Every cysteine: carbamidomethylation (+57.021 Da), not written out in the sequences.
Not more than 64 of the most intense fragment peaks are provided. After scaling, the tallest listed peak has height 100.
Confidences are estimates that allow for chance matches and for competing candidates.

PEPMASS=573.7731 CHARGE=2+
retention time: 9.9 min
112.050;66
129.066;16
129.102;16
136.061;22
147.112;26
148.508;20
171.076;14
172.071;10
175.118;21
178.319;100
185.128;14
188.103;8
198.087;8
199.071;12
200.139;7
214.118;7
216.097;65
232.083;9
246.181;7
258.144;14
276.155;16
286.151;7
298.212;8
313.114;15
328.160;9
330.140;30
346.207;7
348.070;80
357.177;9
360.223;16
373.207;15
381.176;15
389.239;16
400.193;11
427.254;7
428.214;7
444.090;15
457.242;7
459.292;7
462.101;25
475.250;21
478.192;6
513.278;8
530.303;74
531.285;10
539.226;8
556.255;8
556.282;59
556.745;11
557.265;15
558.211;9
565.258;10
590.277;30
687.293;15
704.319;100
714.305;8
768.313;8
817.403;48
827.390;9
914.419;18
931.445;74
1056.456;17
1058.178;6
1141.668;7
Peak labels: {"y1": 147.112, "y2": 246.181, "y3": 360.223, "y4": 475.250, "y5": 590.277, "y6": 704.319, "y7": 817.403, "y8": 931.445, "b2": 216.097, "b3": 330.140, "b5": 557.265, "y1-H2O": 129.102, "y4-H2O": 457.242, "y6-NH3": 687.293, "y8-NH3": 914.419, "b2-H2O": 198.087, "b2-NH3": 199.071, "b3-NH3": 313.114, "a2": 188.103, "prec-NH3++": 565.258}
ID: TNNLNDDNVK [99%]
Elemental formula: C45H75N15O20
Error: +0.3 ppm
Intensity explained: 40%
Cleavages seen: 8 of 9
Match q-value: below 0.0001

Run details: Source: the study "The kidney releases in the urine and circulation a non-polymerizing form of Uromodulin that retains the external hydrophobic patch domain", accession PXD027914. Digestion protease: trypsin. Acquired with HCD fragmentation.